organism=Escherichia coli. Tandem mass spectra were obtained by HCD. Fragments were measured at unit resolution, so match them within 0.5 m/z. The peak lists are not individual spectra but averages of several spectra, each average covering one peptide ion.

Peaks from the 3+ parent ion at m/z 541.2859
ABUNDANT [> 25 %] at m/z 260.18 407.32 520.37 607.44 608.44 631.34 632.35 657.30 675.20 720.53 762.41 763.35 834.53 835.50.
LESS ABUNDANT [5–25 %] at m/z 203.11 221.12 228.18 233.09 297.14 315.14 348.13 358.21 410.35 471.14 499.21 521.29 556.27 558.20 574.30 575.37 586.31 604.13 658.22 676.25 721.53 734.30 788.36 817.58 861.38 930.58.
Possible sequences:
#1 N[Deamidated]SQGESALNLSLFLK, 99%
Calculated monoisotopic mass: 1620.8359 Da; Matched intensity: 51%; Bonds covered: 9 of 14; Stretches of unproven order: N1-S2, Q3-S6, L14-K15
Matched peaks: {"607.44": "y5", "834.53": "y7", "407.32": "y3", "720.53": "y6", "675.20": "b7", "835.50": "y7 13C", "657.30": "b7-H2O", "520.37": "y4", "260.18": "y2", "721.53": "y6 13C", "604.13": "b6", "788.36": "b8", "203.11": "b2", "586.31": "b6-H2O", "676.25": "b7 13C", "521.29": "y4 13C", "499.21": "b5-H2O or b10-H2O²⁺", "930.58": "y8-NH3"}